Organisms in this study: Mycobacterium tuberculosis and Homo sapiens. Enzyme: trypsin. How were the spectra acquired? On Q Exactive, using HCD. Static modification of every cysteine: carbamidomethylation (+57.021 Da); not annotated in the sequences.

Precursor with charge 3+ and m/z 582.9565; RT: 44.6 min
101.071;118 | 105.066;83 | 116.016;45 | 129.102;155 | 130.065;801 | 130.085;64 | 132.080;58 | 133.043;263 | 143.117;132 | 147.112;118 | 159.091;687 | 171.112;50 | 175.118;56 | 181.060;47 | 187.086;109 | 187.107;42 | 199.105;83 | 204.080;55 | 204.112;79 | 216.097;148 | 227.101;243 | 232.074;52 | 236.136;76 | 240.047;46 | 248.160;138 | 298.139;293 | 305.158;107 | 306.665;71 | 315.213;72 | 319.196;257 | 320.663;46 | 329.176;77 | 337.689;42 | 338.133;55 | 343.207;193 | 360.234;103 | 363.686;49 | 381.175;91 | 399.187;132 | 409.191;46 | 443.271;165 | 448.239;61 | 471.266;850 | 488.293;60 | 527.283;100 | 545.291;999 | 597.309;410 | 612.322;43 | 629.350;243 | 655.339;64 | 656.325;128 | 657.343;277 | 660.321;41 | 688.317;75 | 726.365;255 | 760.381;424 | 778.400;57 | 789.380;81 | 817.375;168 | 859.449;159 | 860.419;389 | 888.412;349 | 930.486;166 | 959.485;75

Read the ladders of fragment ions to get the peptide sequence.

The neutral mass calculated from the precursor m/z 582.9565 and charge 3+ is 1745.848 Da.

y ions read from the C-terminal end; the starting point is water plus a proton (19.018):
y1 147.112: +128.094 = K
y2 248.160: +101.048 = T
y3 319.196: +71.036 = A
y4 448.239: +129.043 = E
y5 545.291: +97.052 = P
y7 760.381: +215.090 = possibly N + T, or Q + S
y8 859.449: +99.068 = V
y9 930.486: +71.037 = A
Last y ion to MH+: 816.37 = an unassigned stretch

Stepping through the b ions from the N-terminus, beginning from a proton (1.007):
b? 343.207: +342.200 = possibly R + W
b? 471.266: +128.059 = Q
b? 657.343: +186.077 = W
b? 817.375: +160.032 = C(+57.02)
b? 888.412: +71.037 = A

These singly charged ions give only part of the sequence: [342.200 Da]QWCAV[215.090 Da]PEATK.

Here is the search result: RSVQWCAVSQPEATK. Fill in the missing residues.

- RSV: calculated 342.202, observed 342.200
- SQ: calculated 215.091, observed 215.090
Calculated mass 1745.852 Da; observed 1745.848 Da.

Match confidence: 0.99
Interpreted peaks: imm Q (101.07), y_1-H2O+ (129.10), y_1-NH3+ (130.09), imm C(cam) (133.04), internal AV-CO (143.12), y_1+ (147.11), imm W (159.09), internal AV (171.11), internal SV (187.11), internal PE-CO (199.11), internal CA-CO (204.08), internal SQ (216.10), internal PE (227.10), internal CA (232.07), b_4++ (236.14), y_2+ (248.16), internal PEA (298.14), a_3+ (315.21), y_3+ (319.20), b_5-NH3++ (320.66), b_5++ (329.18), b_3+ (343.21), internal PEAT (399.19), b_6++ (409.19), a_4+ (443.27), y_4+ (448.24), b_4+ (471.27), y_5-H2O+ (527.28), y_5+ (545.29), a_5+ (629.35), y_6-H2O+ (655.34), y_6-NH3+ (656.33), b_5+ (657.34), y_7+ (760.38), a_6+ (789.38), b_6+ (817.38), y_8+ (859.45), a_7+ (860.42), b_7+ (888.41), y_9+ (930.49)